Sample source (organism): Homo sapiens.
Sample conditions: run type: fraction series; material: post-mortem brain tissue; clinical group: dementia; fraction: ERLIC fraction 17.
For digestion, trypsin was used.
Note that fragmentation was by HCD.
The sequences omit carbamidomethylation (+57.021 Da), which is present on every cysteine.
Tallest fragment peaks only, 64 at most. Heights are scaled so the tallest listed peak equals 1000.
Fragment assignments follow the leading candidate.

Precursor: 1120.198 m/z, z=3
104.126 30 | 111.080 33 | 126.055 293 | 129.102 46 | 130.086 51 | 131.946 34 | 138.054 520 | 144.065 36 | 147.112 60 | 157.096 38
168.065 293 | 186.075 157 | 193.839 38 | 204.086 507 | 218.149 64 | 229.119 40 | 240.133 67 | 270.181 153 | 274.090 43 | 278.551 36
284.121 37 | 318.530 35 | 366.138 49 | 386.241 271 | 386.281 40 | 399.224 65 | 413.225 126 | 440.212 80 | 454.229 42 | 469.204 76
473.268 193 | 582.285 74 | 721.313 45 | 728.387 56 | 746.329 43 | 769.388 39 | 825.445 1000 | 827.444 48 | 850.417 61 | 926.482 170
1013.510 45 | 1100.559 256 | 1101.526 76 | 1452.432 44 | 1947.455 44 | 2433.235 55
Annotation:
147.112: y1 +K
218.149: y2 +A
386.241: y4 +PA
473.268: y5 +S
728.387: y8 +PSA
825.445: y9 +P
413.225: y9++
926.482: y10 +T
1013.510: y11 +S
1100.559: y12 +S
850.417: y19++
157.096: b2 +VG
270.181: b3 +I
130.086: y1-NH3
129.102: a2
229.119: VE internal
240.133: AAP internal
399.224: GIVE internal
440.212: PPSAS internal
Possible identities:
  VGIVEPSSATSGDSDDAAPSGSGTLSSTPPSASPAAK | 0.90
Molecular formula: C138H224N38O59
Theoretical neutral mass: 3357.5696 Da
Share of listed intensity explained: 51%
Cleavages seen: 12 of 36
Source protein: Phosphofurin acidic cluster sorting protein 2 (PACS2, Q86VP3)
Neutral mass: 3357.572 Da
Order taken from the database: V1-G2, V4-A18, P19-L25, P30-A32, P34-A35